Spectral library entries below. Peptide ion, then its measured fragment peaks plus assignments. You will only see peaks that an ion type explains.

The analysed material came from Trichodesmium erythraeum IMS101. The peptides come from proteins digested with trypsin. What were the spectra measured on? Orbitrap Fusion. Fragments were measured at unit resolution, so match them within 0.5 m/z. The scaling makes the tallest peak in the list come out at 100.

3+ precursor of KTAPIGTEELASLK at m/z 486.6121
- 789.35	62 = y7
- 661.28	25 = y6 M+1
- 660.30	81 = y6
- 651.25	21 = b7-H2O
- 570.25	29 = y11-H2O++
- 568.25	35 = b6
- 531.24	100 = y5
- 494.15	22 = b5-NH3
- 465.22	21 = y9-H2O++
- 419.17	30 = y4 M+1
- 418.20	93 = y4
- 398.17	48 = b4
- 381.13	26 = b4-NH3
- 347.10	85 = y3
- 301.18	62 = b3
- 266.08	25 = y5++
- 260.16	20 = y2
- 242.07	36 = y2-H2O
- 213.08	29 = b2-NH3
- 147.08	61 = y1
Reliability: 0.99